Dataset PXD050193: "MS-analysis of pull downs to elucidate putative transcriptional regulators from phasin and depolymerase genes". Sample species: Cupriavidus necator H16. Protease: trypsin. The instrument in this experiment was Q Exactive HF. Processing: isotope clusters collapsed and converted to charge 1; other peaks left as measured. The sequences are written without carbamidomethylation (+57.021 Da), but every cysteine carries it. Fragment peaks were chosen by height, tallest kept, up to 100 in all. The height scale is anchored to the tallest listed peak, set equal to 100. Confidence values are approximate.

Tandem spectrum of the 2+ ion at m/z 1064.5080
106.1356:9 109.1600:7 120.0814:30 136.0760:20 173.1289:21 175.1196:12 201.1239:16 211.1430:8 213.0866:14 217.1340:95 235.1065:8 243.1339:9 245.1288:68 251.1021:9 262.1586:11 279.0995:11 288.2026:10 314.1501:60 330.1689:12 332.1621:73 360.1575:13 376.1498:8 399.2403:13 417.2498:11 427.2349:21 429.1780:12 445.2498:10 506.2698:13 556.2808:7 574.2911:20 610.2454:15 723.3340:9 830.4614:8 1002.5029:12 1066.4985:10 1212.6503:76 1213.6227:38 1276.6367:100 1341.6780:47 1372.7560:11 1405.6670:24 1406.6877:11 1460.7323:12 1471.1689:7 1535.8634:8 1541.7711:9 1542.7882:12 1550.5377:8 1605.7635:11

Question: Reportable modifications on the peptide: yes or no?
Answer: Yes. To report: oxidation on M12.

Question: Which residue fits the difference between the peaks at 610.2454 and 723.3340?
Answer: The match is leucine or isoleucine (L/I): gap 113.0886, residue mass 113.0841.

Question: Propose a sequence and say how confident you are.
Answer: YDPFSIEPLGDM[+15.9949]LQSMLR - 98%

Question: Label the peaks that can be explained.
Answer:
120.0814 → imm. F
136.0760 → imm. Y
175.1196 → y1
251.1021 → a2
279.0995 → b2
288.2026 → y2
314.1501 → int PFS-H2O
332.1621 → int PFS
360.1575 → int DPF
376.1498 → b3
506.2698 → y4
610.2454 → b5
723.3340 → b6
1002.5029 → y9-CH4SO
1066.4985 → y9
1276.6367 → y11
1341.6780 → y12-CH4SO
1405.6670 → y12

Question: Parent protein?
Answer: Hsp20/alpha crystallin family protein (ibpA3, Q0KA57), residues 7 to 24.

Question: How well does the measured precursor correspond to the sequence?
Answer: Expected m/z 1064.5081; deviation -0.1 ppm.

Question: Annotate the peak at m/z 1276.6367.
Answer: The ion at m/z 1276.6367 is y11, corresponding to the last 11 residues (PLGDMLQSMLR), charge 1+.

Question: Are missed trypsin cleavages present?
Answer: No, none.